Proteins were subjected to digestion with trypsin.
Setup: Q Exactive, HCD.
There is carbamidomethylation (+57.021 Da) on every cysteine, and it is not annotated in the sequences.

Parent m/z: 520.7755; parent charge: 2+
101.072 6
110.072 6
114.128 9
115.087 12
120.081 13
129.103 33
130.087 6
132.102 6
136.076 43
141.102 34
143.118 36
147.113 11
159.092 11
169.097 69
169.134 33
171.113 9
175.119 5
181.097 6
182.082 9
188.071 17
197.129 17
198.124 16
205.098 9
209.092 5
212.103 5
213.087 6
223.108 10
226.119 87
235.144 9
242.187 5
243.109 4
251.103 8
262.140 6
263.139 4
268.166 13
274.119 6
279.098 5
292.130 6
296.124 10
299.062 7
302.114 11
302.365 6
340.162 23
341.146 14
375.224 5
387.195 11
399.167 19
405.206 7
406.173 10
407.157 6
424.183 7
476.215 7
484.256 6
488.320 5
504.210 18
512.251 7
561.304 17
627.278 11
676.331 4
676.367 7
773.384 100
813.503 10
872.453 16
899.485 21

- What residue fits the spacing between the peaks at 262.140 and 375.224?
  The separation is 113.084, consistent with leucine or isoleucine (L/I) at residue mass 113.084.

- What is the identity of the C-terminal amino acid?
  K = lysine.

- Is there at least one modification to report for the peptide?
  The answer is no.

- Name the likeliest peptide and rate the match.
  APVPDWIDK
Conf.: 99%

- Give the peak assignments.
  129.103: y(1)-H2O, 130.087: y(1)-NH3, 141.102: a(2), 147.113: y(1), 159.092: W immonium, 169.097: b(2), 262.140: y(2), 268.166: b(3), 375.224: y(3), 387.195: y(6)++, 399.167: internal PDW, 512.251: internal PDWI, 561.304: y(4), 627.278: internal PDWID, 676.331: y(5), 773.384: y(6), 872.453: y(7)

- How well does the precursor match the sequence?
  Theoretical m/z = 520.7742, thus error = +2.5 ppm.

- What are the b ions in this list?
  b2 and b3.

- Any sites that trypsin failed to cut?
  None.

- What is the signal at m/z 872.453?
  Ion y(7) is the peak at m/z 872.453: the last 7 residues (VPDWIDK), charge 1+.